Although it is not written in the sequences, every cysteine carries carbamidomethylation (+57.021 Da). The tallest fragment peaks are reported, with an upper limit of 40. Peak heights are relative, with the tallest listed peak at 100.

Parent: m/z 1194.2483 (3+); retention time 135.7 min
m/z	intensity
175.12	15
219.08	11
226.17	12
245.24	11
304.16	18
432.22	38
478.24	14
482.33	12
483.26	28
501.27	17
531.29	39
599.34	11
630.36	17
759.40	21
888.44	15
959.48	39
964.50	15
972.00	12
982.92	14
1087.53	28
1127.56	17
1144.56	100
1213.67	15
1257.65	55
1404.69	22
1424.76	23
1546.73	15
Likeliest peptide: ASGATILSTLANLEGEETFEAAM(ox)LGQAEEVVQER
Assignment confidence: 90%
Close rivals: -
Modified residues: oxidation on M23
Elemental formula: C151H246N40O58S
Theoretical neutral mass: 3579.7250 Da
Precursor error: -0.5 ppm
Bonds covered: 15 of 33
From protein: T-complex protein 1 subunit alpha (TCP1, P17987)
Position in protein: 322-355
Species: Homo sapiens
Identified fragments:
175.12	15	y1
219.08	11	AM(ox) internal
226.17	12	?
245.24	11	?
304.16	18	y2
432.22	38	y3
478.24	14	?
482.33	12	?
483.26	28	b6-H2O
501.27	17	b6
531.29	39	y4
599.34	11	?
630.36	17	y5
759.40	21	y6
888.44	15	y7
959.48	39	y8
964.50	15	?
972.00	12	?
982.92	14	?
1087.53	28	y9
1127.56	17	?
1144.56	100	y10
1213.67	15	b13
1257.65	55	y11
1404.69	22	y12
1424.76	23	?
1546.73	15	y14

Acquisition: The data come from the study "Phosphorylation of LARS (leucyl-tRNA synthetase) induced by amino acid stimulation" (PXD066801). Sample from Homo sapiens. Sample details: strain: HEK293T; material: cells; genotype: overexpression of FLAG-tagged LARS; extract: anti-FLAG affinity purification, in-gel digest of LARS band. Cleavage enzyme: trypsin. For these measurements the instrument was Orbitrap Eclipse.